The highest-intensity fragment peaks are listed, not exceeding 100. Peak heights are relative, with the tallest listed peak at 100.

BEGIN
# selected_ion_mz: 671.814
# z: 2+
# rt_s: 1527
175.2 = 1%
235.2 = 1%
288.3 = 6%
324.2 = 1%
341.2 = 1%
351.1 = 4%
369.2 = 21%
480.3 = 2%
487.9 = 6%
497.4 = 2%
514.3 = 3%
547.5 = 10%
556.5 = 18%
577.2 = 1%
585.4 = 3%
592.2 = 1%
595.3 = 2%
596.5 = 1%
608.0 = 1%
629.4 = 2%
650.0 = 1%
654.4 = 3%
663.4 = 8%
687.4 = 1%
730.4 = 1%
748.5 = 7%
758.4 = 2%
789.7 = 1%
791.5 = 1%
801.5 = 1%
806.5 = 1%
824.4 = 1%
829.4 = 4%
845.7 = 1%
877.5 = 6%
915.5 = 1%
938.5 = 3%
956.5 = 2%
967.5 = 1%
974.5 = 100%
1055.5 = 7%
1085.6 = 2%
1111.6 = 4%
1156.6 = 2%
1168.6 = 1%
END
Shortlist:
* C[+57.0215]AHPEYAPELR (99%)
Mods: carbamidomethylation on C1
Marked peaks:
175.2 y1
288.3 y2
351.1 b3-H2O
369.2 b3
487.9 y8++
514.3 y4
547.5 y9-H2O++
556.5 y9++
585.4 y5
595.3 b5
596.5 b5 13C
748.5 y6
758.4 b6
829.4 b7
877.5 y7
974.5 y8
1055.5 b9
1111.6 y9
1168.6 b10

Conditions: Sample conditions: run type: fraction series; organism: Candidatus Nanohaloarchaeum antarcticus with Halorubrum lacusprofundi (enrichment co-culture); material: cells (whole cell protein extract); extract: SDS-PAGE gel slice, in-gel trypsin digest; fraction: gel slice 52-95 kDa. The peptides come from proteins digested with trypsin. The instrument in this experiment was Orbitrap Fusion Lumos. Fragments were measured at unit resolution, so match them within 0.5 m/z.